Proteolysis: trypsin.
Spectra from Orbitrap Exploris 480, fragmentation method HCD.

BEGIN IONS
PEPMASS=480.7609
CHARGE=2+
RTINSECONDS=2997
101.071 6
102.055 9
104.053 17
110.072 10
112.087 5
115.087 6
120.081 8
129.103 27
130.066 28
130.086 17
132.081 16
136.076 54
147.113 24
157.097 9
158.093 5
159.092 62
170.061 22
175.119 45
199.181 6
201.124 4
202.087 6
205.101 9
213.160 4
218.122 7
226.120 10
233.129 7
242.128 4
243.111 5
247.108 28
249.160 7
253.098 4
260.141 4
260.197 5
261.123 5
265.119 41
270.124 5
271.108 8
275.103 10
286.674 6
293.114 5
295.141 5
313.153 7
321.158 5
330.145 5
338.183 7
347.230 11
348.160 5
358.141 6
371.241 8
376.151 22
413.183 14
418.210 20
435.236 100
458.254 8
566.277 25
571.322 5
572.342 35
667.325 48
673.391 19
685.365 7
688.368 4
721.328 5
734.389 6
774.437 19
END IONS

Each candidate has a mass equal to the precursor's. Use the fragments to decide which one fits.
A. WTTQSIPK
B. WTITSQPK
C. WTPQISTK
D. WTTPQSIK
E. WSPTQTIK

D, peptide WTTPQSIK. Matches (b and y ions) = 5 for A, 3 for B, 3 for C, 7 for D and 3 for E.

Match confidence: 0.99
Marked peaks: 147.11: y1; 260.20: y2; 347.23: y3; 572.34: y5; 286.67: y5²⁺; 673.39: y6; 774.44: y7; 129.10: y1-H2O; 130.09: y1-NH3; 270.12: b2-H2O; 260.14: a2; 295.14: internal PQS-H2O; 313.15: internal PQS; 101.07: Q immonium; 159.09: W immonium